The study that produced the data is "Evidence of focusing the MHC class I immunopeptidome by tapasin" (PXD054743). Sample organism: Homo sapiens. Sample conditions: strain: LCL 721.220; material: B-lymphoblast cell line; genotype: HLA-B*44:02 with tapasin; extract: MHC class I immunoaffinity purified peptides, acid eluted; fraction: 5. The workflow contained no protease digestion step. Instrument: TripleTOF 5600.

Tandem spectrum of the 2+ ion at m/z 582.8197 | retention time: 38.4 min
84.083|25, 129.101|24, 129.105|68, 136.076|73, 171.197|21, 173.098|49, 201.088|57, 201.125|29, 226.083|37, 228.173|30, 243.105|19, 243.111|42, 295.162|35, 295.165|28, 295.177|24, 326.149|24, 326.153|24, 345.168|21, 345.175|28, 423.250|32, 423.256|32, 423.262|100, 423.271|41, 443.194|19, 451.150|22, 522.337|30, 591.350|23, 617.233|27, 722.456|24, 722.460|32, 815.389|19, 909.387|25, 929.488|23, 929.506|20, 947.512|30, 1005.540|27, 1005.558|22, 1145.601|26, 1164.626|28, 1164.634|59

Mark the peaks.
295.165 is y2 +YI, 423.262 is y3 +K, 522.337 is y4 +V, 722.456 is y6 +TV, 201.088 is b2 +AE, 443.194 is b4 +NQ, 947.512 is y8-NH3, 1164.634 is prec, 84.083 is imm(K-NH3), 136.076 is imm(Y)

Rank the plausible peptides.
AENQTVVKYI (high, 99%)

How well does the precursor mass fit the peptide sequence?
Expected m/z 582.8166; deviation +5.3 ppm.

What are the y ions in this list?
y2, y3, y4 and y6.

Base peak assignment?
The annotation at m/z 423.262 is y3, which stands for the last 3 residues (KYI), charge 1+.